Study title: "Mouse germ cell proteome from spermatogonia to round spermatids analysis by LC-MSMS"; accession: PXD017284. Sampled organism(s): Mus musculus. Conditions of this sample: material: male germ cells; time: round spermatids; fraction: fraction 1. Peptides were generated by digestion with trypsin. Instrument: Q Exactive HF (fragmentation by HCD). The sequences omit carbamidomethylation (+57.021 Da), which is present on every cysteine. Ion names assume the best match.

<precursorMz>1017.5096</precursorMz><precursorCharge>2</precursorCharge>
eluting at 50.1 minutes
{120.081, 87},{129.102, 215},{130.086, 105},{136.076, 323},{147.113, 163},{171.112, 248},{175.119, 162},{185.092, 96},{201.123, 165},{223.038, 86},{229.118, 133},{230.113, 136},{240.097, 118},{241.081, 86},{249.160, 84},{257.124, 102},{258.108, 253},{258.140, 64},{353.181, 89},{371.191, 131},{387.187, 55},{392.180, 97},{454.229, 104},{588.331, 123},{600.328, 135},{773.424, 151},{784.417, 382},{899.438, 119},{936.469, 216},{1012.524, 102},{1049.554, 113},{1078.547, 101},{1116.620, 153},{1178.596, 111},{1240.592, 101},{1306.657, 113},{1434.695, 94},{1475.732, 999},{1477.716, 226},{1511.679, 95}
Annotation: 129.102 [y1-H2O], 130.086 [y1-NH3], 136.076 [immonium Y], 147.113 [y1], 230.113 [a2], 240.097 [b2-H2O], 241.081 [b2-NH3], 257.124 [internal-GQA], 258.108 [b2], 258.140 [y2-H2O], 353.181 [b3-H2O], 371.191 [b3], 387.187 [y3-NH3], 454.229 [b4-H2O], 588.331 [y5], 773.424 [y7], 936.469 [y8], 1049.554 [y9], 1178.596 [y10], 1306.657 [y11], 1434.695 [y12]
Putative IDs: {"QELTQQQEIYGQALQEK": "firm"}
Chemical formula: C87H140N24O32
Precursor mass error: -0.9 ppm
Matched intensity: 45%
Bonds covered: 10 of 16
Protein match: Coiled-coil alpha-helical rod protein 1 (Cchcr1, Q8K2I2)
Residues whose order the peaks leave open: Q1-E2, T4-Q5, G11-Q12, A13-E16